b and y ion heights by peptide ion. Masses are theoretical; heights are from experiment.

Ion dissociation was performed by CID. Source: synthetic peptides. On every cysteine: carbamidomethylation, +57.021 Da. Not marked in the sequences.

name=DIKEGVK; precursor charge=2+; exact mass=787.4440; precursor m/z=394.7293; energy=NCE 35
m/z  relative abundance  Annotation
147.113  1979  y1
229.118  794  b2
243.632  358  b4++
246.181  449  y2
272.142  530  b5++
280.674  811  y5++
303.203  876  y3
337.216  9999  y6++
357.213  971  b3
432.245  896  y4
486.256  589  b4
543.277  1274  b5
560.340  3549  y5
642.346  2330  b6
673.424  348  y6

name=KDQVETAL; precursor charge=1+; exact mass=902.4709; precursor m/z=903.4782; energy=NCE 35
m/z  relative abundance  Annotation
304.187  18  y3
372.188  327  b3
433.229  69  y4
471.256  906  b4
532.298  51  y5
600.299  2614  b5
660.356  446  y6
701.346  2568  b6
772.384  9999  b7
775.383  76  y7

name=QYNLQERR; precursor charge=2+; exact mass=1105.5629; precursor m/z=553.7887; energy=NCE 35
m/z  relative abundance  Annotation
175.119  3488  y1
292.129  734  b2
331.220  9999  y2
351.206  414  y5++
406.172  834  b3
408.228  2012  y6++
460.263  1299  y3
466.733  1682  b7++
489.759  2246  y7++
519.256  1571  b4
588.321  526  y4
647.315  624  b5
701.405  554  y5
776.357  3278  b6
815.448  665  y6
932.458  3669  b7
978.512  1226  y7

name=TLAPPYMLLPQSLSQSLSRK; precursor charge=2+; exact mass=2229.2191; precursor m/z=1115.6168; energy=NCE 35
m/z  relative abundance  Annotation
383.229  41  b4
390.246  117  y3
480.282  29  b5
503.330  161  y4
567.317  137  y10++
590.362  135  y5
643.345  64  b6
672.386  135  y12++
718.421  174  y6
774.385  345  b7
794.448  123  y14++
805.453  269  y7
875.980  166  y15++
887.470  475  b8
918.537  185  y8
924.506  182  y16++
973.032  9999  y17++
1000.554  673  b9
1005.569  269  y9
1008.551  2041  y18++
1042.564  646  b19++
1065.093  212  y19++
1097.606  2737  b10
1133.627  49  y10
1225.665  140  b11
1230.680  3676  y11
1312.697  191  b12
1343.764  826  y12
1425.781  136  b13
1456.848  526  y13
1512.813  77  b14
1587.889  191  y14
1640.872  16  b15
1727.904  110  b16
1750.952  110  y15
1840.988  44  b17
1848.005  188  y16
1928.020  20  b18
1945.057  91  y17

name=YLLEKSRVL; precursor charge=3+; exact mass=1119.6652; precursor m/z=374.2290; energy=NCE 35
m/z  relative abundance  Annotation
132.102  55  y1
194.139  1  y3++
231.170  26  y2
237.655  38  y4++
277.155  1070  b2
301.703  312  y5++
324.192  49  b5++
366.224  286  y6++
387.271  39  y3
390.239  49  b3
422.766  9999  y7++
445.758  55  b7++
474.303  326  y4
479.308  2228  y8++
495.293  180  b8++
519.281  46  b4
602.398  158  y5
647.376  14  b5
731.441  36  y6
734.408  1  b6
844.525  2  y7

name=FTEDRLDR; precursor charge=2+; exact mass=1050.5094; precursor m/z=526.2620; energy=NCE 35
m/z  relative abundance  Annotation
175.119  3779  y1
249.123  585  b2
280.169  6923  y4++
290.146  393  y2
325.151  30  b5++
337.683  4965  y5++
378.166  66  b3
381.693  30  b6++
402.204  431  y6++
403.230  1032  y3
439.206  51  b7++
452.728  874  y7++
493.193  737  b4
559.331  581  y4
649.294  454  b5
674.358  136  y5
762.378  292  b6
803.401  78  y6
877.405  9999  b7
904.448  47  y7

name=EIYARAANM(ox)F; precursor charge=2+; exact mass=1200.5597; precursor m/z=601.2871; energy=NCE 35
m/z  relative abundance  Annotation
166.086  16  y1
243.134  1326  b2
313.122  3728  y2
317.171  43  b5++
363.174  111  y6++
388.208  2220  b7++
398.692  113  y7++
406.197  623  b3
427.165  9999  y3
445.230  271  b8++
477.234  516  b4
480.224  6303  y8++
498.202  1514  y4
518.748  8617  b9++
536.766  174  y9++
569.239  5600  y5
633.336  1736  b5
704.373  1128  b6
725.340  4023  y6
775.410  6962  b7
796.377  3498  y7
889.453  2118  b8
959.440  5781  y8
1036.488  378  b9
1072.524  28  y9

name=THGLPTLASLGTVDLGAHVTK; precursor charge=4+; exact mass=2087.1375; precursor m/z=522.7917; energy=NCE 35
m/z  relative abundance  Annotation
147.113  9  y1
162.101  10  y4+++
174.118  17  y3++
239.114  79  b2
242.482  35  y7+++
242.648  35  y4++
248.160  48  y2
253.640  36  b5++
278.166  13  y5++
280.824  14  y8+++
296.135  28  b3
304.164  260  b6++
347.229  217  y3
347.529  52  y10+++
360.706  678  b7++
363.219  315  y7++
366.536  35  y11+++
396.224  1162  b8++
404.231  188  y12+++
409.219  173  b4
420.732  168  y8++
433.242  591  y13+++
439.740  684  b9++
456.921  644  y14+++
470.267  330  y9++
484.288  84  y4
494.616  721  y15+++
496.282  770  b10++
506.272  191  b5
520.790  6  y10++
528.298  7  y16+++
549.301  9999  y11++
555.325  458  y5
575.317  140  b12++
605.843  1290  y12++
607.320  630  b6
612.346  308  y6
617.351  15  y19+++
648.018  15  b20+++
649.359  2873  y13++
663.037  59  y20+++
682.364  35  b14++
684.878  2602  y14++
720.404  385  b7
725.430  86  y7
738.906  43  b15++
741.420  397  y15++
767.417  20  b16++
791.441  168  b8
791.944  168  y16++
840.457  175  y8
840.470  175  y17++
871.465  8  b18++
878.473  193  b9
897.012  7  y18++
939.526  12  y9
971.523  3  b20++
991.557  2  b10
1097.595  5  y11